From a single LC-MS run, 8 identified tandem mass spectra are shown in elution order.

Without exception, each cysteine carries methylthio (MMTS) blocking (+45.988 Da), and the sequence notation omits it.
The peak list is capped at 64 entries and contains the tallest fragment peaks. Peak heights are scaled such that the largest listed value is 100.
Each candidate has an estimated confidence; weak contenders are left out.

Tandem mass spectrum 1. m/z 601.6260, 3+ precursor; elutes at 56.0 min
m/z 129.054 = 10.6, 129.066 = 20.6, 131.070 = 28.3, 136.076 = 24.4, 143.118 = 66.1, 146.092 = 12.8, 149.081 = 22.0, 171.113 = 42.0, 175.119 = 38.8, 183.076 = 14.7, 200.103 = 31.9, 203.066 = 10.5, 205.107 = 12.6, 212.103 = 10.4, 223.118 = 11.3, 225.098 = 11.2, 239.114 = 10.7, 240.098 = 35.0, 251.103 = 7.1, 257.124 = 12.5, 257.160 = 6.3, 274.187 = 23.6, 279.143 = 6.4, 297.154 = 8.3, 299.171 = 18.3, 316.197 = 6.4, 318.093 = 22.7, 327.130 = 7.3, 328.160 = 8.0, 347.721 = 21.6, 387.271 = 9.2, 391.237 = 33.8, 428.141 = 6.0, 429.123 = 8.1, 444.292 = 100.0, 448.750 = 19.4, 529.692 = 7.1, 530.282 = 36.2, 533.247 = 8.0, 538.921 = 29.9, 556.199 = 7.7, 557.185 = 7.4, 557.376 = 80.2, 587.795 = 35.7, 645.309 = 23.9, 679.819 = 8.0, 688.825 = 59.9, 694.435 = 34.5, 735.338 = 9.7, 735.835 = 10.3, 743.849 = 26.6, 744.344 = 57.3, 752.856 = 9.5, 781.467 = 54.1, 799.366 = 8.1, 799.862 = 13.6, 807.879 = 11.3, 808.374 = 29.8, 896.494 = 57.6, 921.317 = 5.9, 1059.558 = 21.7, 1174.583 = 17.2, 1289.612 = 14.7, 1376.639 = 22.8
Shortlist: {"VAQQSDDYDSHLGIVR": "near certain"}
Annotated peaks: imm(Y) at 136.076, a2 at 143.118, b2 at 171.113, y1 at 175.119, int(AQ) at 200.103, int(SD) at 203.066, int(SH) at 225.098, int(QQ) at 257.124, y2-17 at 257.160, y2 at 274.187, b3 at 299.171, int(SDD) at 318.093, int(AQQ) at 328.160, y6^2 at 347.721, y3 at 387.271, y7^2 at 391.237, y4 at 444.292, y8^2 at 448.750, y9^2 at 530.282, y5 at 557.376, y10^2 at 587.795, y11^2 at 645.309, y12-18^2 at 679.819, y12^2 at 688.825, y6 at 694.435, y13-18^2 at 743.849, y13-17^2 at 744.344, y13^2 at 752.856, y7 at 781.467, y14-18^2 at 807.879, y14-17^2 at 808.374, y8 at 896.494, y9 at 1059.558, y10 at 1174.583, y11 at 1289.612, y12 at 1376.639

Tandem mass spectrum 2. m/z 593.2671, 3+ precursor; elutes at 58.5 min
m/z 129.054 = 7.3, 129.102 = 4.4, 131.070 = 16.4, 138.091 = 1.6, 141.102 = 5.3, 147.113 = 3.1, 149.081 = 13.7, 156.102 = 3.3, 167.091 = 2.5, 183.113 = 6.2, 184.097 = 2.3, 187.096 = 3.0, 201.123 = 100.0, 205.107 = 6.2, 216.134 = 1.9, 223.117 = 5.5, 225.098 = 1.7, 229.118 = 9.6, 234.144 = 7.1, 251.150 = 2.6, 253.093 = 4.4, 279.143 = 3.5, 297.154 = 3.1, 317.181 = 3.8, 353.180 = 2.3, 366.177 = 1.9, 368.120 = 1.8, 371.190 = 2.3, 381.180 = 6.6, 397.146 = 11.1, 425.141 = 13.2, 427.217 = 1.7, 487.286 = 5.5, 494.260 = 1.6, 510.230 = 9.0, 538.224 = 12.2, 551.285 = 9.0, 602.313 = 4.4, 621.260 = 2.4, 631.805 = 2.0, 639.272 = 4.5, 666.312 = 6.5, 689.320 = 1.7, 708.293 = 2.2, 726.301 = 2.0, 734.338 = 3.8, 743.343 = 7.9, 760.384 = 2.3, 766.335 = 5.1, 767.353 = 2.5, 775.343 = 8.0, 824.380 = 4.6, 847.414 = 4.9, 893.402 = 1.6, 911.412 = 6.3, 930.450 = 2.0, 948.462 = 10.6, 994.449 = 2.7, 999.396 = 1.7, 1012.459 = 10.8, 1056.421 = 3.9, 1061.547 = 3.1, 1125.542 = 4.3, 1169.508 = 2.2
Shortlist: {"DLGDDHLTSGTDGLM(+15.99)SK": "near certain"}
Annotated peaks: y1-18 at 129.102, y1 at 147.113, a2 at 201.123, y2-18 at 216.134, int(DH-28) at 225.098, b2 at 229.118, y2 at 234.144, int(HL) at 251.150, int(DH) at 253.093, y3-64 at 317.181, int(DHL) at 366.177, int(DDH) at 368.120, y3 at 381.180, int(GDDH) at 425.141, y5-64 at 487.286, y4 at 494.260, y5 at 551.285, y6-64 at 602.313, y12^2 at 631.805, y6 at 666.312, y13^2 at 689.320, y15-64^2 at 743.343, y8-64 at 760.384, b7 at 766.335, y7 at 767.353, y15^2 at 775.343, y8 at 824.380, y9-64 at 847.414, y9-18 at 893.402, y9 at 911.412, y10-64 at 948.462, y10-18 at 994.449, y10 at 1012.459, y11-64 at 1061.547, y11 at 1125.542

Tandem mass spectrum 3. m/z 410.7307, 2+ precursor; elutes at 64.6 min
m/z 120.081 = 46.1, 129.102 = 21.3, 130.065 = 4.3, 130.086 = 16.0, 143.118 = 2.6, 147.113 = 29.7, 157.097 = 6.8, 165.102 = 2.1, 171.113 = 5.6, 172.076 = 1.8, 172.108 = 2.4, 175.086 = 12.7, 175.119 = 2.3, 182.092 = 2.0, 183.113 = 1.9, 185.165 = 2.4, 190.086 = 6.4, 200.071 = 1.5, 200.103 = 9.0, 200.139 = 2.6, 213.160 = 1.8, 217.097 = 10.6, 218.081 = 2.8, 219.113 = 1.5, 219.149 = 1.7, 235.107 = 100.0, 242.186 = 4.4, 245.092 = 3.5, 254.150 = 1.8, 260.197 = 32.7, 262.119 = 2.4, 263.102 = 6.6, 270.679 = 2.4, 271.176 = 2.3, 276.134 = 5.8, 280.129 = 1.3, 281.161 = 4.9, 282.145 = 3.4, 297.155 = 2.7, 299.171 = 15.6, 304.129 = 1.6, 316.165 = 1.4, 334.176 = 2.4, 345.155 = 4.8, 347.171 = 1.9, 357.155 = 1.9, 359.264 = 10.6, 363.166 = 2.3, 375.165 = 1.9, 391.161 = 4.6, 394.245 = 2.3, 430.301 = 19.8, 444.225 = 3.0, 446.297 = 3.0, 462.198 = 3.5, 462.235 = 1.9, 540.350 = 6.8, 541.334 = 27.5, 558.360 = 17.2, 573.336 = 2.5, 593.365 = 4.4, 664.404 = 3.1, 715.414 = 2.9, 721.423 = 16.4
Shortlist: {"DFQAVLK": "near certain"}
Annotated peaks: imm(F) at 120.081, y1-18 at 129.102, y1-17 at 130.086, int(AV-28) at 143.118, y1 at 147.113, int(AV) at 171.113, int(QA-28) at 172.108, int(VL-28) at 185.165, int(QA) at 200.103, int(VL) at 213.160, a2 at 235.107, y2-18 at 242.186, b2-18 at 245.092, y2 at 260.197, b2 at 263.102, int(FQ) at 276.134, int(QAV) at 299.171, int(FQA) at 347.171, y3 at 359.264, a3 at 363.166, b3 at 391.161, y4 at 430.301, b4 at 462.198, y5-17 at 541.334, y5 at 558.360

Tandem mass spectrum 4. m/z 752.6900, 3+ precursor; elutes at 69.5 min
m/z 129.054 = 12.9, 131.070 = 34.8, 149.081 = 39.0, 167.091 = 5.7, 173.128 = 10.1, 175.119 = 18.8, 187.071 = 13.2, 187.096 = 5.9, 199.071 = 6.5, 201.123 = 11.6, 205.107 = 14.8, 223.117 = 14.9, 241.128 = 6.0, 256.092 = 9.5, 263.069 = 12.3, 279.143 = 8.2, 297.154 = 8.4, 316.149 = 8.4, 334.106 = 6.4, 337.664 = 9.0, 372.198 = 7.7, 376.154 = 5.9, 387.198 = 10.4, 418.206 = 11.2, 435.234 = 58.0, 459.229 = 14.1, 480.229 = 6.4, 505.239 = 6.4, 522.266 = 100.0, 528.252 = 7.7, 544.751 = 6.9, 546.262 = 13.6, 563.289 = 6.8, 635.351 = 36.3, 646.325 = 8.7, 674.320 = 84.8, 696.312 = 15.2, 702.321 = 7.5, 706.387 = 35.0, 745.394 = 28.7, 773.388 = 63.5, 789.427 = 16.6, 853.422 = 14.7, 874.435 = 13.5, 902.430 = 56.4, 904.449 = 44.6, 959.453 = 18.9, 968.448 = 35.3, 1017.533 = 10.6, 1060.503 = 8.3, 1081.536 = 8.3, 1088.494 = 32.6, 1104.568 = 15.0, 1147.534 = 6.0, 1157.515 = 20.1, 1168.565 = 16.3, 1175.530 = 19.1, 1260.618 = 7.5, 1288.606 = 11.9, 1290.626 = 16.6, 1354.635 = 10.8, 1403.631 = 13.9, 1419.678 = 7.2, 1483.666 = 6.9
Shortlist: {"RGSASSQVEGESLDM(+15.99)ALSPYR": "near certain"}
Annotated peaks: int(SL-28) at 173.128, y1 at 175.119, int(EG) at 187.071, int(SL) at 201.123, int(DM(+15.99)) at 263.069, int(SLD) at 316.149, int(DM(+15.99)A) at 334.106, b7^2 at 337.664, b4 at 372.198, int(LDM(+15.99)) at 376.154, b8^2 at 387.198, y3-17 at 418.206, y3 at 435.234, b5 at 459.229, b10^2 at 480.229, y4-17 at 505.239, y4 at 522.266, b6-18 at 528.252, b11^2 at 544.751, b6 at 546.262, y5 at 635.351, a7 at 646.325, b7 at 674.320, b14^2 at 702.321, y6 at 706.387, a8 at 745.394, b8 at 773.388, y7-64 at 789.427, y7 at 853.422, a9 at 874.435, b9 at 902.430, y8-64 at 904.449, b10 at 959.453, y8 at 968.448, y9-64 at 1017.533, a11 at 1060.503, y9 at 1081.536, b11 at 1088.494, y10-64 at 1104.568, a12 at 1147.534, b12-18 at 1157.515, y10 at 1168.565, b12 at 1175.530, a13 at 1260.618, b13 at 1288.606, y12-64 at 1290.626, y12 at 1354.635, b14 at 1403.631, y13-64 at 1419.678, y13 at 1483.666

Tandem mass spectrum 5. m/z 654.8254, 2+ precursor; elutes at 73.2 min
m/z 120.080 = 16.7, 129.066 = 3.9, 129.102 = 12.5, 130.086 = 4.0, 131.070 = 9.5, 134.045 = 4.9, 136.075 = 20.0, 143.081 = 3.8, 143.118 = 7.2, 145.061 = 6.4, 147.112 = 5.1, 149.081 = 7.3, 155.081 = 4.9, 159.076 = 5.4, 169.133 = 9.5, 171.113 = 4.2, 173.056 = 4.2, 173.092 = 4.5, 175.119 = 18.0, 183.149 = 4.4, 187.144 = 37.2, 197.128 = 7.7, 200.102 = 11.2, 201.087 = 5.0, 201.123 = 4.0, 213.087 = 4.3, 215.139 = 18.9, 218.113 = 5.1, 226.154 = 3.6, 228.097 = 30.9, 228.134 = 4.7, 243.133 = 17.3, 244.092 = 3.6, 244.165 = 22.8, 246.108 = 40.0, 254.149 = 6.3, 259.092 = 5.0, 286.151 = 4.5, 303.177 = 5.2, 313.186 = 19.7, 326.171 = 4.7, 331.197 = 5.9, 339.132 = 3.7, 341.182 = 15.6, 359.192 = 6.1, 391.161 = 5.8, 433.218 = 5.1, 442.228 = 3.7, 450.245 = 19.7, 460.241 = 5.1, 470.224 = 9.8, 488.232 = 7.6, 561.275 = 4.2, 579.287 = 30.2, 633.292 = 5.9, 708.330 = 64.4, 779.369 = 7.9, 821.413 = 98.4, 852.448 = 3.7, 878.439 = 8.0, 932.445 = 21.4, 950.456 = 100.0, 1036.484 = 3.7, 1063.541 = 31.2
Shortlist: {"SGTLEIEEFQR": "near certain"}
Annotated peaks: imm(F) at 120.080, b2 at 145.061, int(GT) at 159.076, y1 at 175.119, int(TL-28) at 187.144, int(TL-18) at 197.128, int(TL) at 215.139, a3 at 218.113, b3-18 at 228.097, int(LE) at 243.133, b3 at 246.108, int(EE) at 259.092, y2-17 at 286.151, y2 at 303.177, a4 at 331.197, b4-18 at 341.182, b4 at 359.192, y3-17 at 433.218, y3 at 450.245, a5 at 460.241, b5-18 at 470.224, b5 at 488.232, y4-18 at 561.275, y4 at 579.287, y5 at 708.330, y6 at 821.413, y7-18 at 932.445, y7 at 950.456, y8 at 1063.541

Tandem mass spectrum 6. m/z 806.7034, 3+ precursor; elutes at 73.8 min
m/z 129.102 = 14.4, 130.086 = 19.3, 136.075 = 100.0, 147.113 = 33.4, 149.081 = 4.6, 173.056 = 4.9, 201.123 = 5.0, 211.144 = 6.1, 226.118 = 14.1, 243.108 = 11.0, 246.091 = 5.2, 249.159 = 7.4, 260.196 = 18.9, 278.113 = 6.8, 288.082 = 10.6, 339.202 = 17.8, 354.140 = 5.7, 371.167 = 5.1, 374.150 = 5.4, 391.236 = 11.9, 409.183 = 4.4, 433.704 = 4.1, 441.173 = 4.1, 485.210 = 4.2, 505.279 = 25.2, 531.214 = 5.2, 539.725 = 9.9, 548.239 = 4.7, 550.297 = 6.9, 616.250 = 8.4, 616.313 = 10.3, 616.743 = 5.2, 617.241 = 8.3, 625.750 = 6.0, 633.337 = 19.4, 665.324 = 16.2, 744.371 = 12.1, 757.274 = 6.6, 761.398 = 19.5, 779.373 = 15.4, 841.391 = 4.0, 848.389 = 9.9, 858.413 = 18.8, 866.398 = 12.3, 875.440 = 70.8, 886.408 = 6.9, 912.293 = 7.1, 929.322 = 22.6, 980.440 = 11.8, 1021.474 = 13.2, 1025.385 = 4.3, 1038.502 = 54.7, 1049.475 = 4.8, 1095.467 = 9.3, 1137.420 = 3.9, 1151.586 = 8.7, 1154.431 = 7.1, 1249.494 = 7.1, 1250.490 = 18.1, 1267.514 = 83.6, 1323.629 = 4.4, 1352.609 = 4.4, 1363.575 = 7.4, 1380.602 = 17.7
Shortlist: {"IPQPNDNSNDGDLYNQQNMLK": "very likely"}
Annotated peaks: y1-18 at 129.102, y1-17 at 130.086, imm(Y) at 136.075, y1 at 147.113, int(DG) at 173.056, b2 at 211.144, int(PQ) at 226.118, int(NQ) at 243.108, int(NM) at 246.091, y2 at 260.196, int(YN) at 278.113, int(DGD) at 288.082, b3 at 339.202, int(NQQ) at 371.167, int(QNM) at 374.150, y3 at 391.236, int(PNDN) at 441.173, int(NQQN) at 485.210, y4 at 505.279, b5 at 550.297, y5-17 at 616.313, y5 at 633.337, b6 at 665.324, y6-17 at 744.371, y6 at 761.398, b7 at 779.373, b8-18 at 848.389, y7-17 at 858.413, b8 at 866.398, y7 at 875.440, b9 at 980.440, y8-17 at 1021.474, y8 at 1038.502, b10 at 1095.467, y9 at 1151.586, b12-18 at 1249.494, b12-17 at 1250.490, b12 at 1267.514, y11 at 1323.629, a13 at 1352.609, b13-17 at 1363.575, b13 at 1380.602

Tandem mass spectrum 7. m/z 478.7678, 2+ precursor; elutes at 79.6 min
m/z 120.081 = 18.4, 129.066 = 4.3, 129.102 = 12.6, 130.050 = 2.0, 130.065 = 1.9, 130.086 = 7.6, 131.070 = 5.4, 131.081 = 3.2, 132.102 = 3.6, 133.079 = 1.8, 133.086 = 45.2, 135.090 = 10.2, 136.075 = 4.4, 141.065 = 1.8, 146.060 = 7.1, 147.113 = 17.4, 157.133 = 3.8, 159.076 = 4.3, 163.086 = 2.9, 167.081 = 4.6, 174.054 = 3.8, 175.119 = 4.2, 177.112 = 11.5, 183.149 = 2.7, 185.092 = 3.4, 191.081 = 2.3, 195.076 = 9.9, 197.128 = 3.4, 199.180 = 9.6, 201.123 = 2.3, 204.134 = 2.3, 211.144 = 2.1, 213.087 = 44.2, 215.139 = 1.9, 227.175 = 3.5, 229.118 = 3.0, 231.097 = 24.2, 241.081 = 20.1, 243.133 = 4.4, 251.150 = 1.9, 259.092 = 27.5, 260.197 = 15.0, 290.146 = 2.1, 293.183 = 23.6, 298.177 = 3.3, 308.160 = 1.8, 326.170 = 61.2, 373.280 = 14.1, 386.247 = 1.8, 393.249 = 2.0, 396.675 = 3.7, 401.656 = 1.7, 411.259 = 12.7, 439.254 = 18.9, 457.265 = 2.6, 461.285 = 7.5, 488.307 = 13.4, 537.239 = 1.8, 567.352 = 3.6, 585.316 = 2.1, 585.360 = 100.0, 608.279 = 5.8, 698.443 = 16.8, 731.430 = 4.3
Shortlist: {"EEIPDLLK": "near certain"}
Annotated peaks: y1-18 at 129.102, y1-17 at 130.086, y1 at 147.113, int(IP-28) at 183.149, int(PD-28) at 185.092, int(LL-28) at 199.180, int(DL-28) at 201.123, int(IP) at 211.144, int(PD) at 213.087, int(EI-28) at 215.139, int(LL) at 227.175, int(DL) at 229.118, a2 at 231.097, b2-18 at 241.081, int(EI) at 243.133, b2 at 259.092, y2 at 260.197, y5^2 at 293.183, int(IPD) at 326.170, y3 at 373.280, int(IPDL) at 439.254, y4 at 488.307, y5-18 at 567.352, y5 at 585.360, y6 at 698.443

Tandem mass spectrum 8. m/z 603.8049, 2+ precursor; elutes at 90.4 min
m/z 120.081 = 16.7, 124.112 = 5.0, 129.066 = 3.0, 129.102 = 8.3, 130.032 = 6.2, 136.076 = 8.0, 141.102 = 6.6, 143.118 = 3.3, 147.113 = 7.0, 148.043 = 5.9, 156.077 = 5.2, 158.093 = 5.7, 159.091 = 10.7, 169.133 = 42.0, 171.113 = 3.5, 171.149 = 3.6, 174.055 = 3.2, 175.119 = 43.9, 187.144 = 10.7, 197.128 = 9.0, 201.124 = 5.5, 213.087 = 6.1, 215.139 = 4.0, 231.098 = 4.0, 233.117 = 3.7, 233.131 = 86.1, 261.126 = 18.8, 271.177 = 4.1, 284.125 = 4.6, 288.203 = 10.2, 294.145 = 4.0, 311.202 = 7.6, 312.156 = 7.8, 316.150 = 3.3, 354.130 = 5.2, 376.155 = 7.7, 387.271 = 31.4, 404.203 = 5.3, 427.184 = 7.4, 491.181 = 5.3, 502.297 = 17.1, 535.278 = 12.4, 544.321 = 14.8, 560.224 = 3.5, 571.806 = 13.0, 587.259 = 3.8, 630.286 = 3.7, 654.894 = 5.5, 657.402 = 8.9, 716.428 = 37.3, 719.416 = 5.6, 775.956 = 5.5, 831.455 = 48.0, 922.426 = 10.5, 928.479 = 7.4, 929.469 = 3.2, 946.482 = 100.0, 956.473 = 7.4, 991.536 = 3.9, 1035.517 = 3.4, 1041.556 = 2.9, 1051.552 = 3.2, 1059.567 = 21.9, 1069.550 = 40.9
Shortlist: {"M(+15.99)LDDLTDVLR": "near certain"}
Annotated peaks: y1-17 at 158.093, y1 at 175.119, int(LT-28) at 187.144, b2-64 at 197.128, int(LT) at 215.139, a2 at 233.131, b2 at 261.126, y2-17 at 271.177, y2 at 288.203, b3-64 at 312.156, int(TDV) at 316.150, b3 at 376.155, y3 at 387.271, b4-64 at 427.184, b4 at 491.181, y4 at 502.297, prec-64^2 at 571.806, y6 at 716.428, y7 at 831.455, y8-18 at 928.479, y8 at 946.482, y9-18 at 1041.556, y9 at 1059.567

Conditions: Sample source (organism): Marchantia polymorpha. Protease for the digest: trypsin. Instrument: Orbitrap Exploris 480, HCD.